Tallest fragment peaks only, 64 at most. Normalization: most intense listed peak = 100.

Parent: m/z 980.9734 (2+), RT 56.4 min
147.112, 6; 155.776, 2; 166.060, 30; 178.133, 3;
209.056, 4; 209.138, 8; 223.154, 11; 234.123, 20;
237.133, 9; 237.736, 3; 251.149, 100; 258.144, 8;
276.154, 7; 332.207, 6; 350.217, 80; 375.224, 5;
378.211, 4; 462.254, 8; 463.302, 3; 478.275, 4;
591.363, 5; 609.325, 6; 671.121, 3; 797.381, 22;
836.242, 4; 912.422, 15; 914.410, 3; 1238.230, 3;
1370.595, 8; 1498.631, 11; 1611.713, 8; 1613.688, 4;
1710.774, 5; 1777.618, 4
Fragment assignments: 147.112 y1, 209.138 internal HV-28, 223.154 a2, 237.133 internal HV, 251.149 b2, 258.144 y2-18, 276.154 y2, 332.207 b3-18, 350.217 b3, 375.224 y3, 462.254 y4, 463.302 b4, 591.363 b6, 609.325 y5, 797.381 y7, 912.422 y8, 1370.595 y12, 1498.631 y14, 1611.713 y15, 1710.774 y16
Proposed peptides:
1) IHVIGASNEQN(deam)GMFSVEK (confidence 98%)
Mass error: -1.9 ppm | Matched intensity: 79% | Bond coverage: 11 of 17 | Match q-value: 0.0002 | Species: Nitrospira moscoviensis | Order taken from the database: I1-H2, G5-A6, S7-Q10, G12-M13

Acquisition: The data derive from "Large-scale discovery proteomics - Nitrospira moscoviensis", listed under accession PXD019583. Sample: Nitrospira moscoviensis. Sample conditions: run type: fraction series; strain: M-1; genome: NZ_CP011801.1; material: cells; medium: NOB mineral salts medium with nitrite; setting: membrane bioreactor, steady state; extract: soluble protein fraction, high pH reversed-phase fractionated; fraction: high pH fraction 4. The digest was prepared with trypsin. The instrument in this experiment was Q Exactive.